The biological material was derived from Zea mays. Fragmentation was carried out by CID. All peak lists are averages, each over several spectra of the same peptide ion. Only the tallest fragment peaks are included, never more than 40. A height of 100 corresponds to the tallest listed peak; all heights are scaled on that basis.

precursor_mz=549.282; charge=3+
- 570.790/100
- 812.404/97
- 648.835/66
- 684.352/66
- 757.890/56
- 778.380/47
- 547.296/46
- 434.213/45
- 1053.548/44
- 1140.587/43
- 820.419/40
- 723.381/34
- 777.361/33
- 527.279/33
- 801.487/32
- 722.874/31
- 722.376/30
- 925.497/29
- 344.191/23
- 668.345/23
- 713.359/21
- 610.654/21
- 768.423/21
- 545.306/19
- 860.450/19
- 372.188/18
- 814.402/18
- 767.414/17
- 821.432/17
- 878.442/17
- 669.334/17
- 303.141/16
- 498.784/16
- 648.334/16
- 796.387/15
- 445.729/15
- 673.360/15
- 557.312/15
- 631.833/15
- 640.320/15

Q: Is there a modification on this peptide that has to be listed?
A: The answer is no.

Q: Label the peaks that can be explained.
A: 434.21: y4+, 547.30: y5+ +L, 684.35: y6+ +H, 812.40: y7+ +Q, 925.50: y8+ +I, 1053.55: y10+ +GA, 527.28: y10++, 1140.59: y11+ +S, 570.79: y11++, 648.84: y13++ +GV, 722.38: y14++ +F, 757.89: y15++ +A, 640.32: y13-NH3++, 713.36: y14-H2O++, 722.87: y14++ iso1, 723.38: y14++ iso2

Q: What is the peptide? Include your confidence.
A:
#1 MAFGVSGAIQHLAGMR: 99%

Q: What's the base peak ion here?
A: At m/z 570.790 the ion is y11++, which denotes the last 11 residues (SGAIQHLAGMR), charge 2+.